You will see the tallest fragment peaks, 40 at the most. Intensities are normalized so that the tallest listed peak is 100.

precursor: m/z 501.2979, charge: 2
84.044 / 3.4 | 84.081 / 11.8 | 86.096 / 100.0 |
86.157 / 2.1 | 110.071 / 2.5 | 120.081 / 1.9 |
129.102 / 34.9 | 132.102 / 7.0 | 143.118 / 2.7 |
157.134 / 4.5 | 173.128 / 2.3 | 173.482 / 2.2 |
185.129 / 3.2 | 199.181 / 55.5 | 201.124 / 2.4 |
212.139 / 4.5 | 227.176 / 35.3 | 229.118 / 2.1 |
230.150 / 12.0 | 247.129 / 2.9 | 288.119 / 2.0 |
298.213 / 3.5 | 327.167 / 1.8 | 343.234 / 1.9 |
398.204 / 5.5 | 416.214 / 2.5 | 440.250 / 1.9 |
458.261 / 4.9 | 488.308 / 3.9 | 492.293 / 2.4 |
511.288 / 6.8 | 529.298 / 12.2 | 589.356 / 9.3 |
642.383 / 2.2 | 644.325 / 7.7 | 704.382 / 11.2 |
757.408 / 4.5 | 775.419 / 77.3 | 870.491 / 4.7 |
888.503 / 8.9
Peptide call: LLADTKLDL - very strong, 99%
Modified residues: none
Monoisotopic mass: 1000.5805 Da
Error: +0.8 ppm
Protein's organism: Homo sapiens
Precursor neutral mass: 1000.581 Da
Order not fixed by the main ion series: none
Peak identities: [(84.081, "imm. K-NH3"), (86.096, "imm. L/I"), (132.102, "y1"), (157.134, "int LA-CO"), (185.129, "int LA"), (199.181, "a2"), (212.139, "int TK-H2O"), (227.176, "b2"), (229.118, "y2-H2O"), (230.150, "int TK"), (247.129, "y2"), (288.119, "int ADT"), (298.213, "b3"), (343.234, "int TKL"), (416.214, "int ADTK"), (458.261, "int DTKL"), (488.308, "y4"), (492.293, "p-H2O^2"), (589.356, "y5"), (642.383, "b6"), (704.382, "y6"), (757.408, "y7-H2O"), (775.419, "y7"), (870.491, "b8"), (888.503, "y8")]

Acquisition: Sampled organism(s): Homo sapiens. The study characterises the HLA class I immunopeptidome of an Ewing sarcoma cell line expressing HLA-A*02:01 to find presented epitopes of the tumour-associated antigen LOXHD1. Cells were analysed before and after interferon gamma exposure, and the eluted peptides were fractionated into pools before LC-MS. The sample: run type: fraction series; strain: SK-N-MC expressing HLA-A*02:01; material: cells; health: Ewing sarcoma; treatment: interferon gamma; dose: 100 IU/mL; time: 24 h; extract: HLA class I peptides (bb7.2 immunoprecipitation); fraction: 1. No protease digestion was performed before the peptides were measured. Acquisition: HCD on Orbitrap Fusion.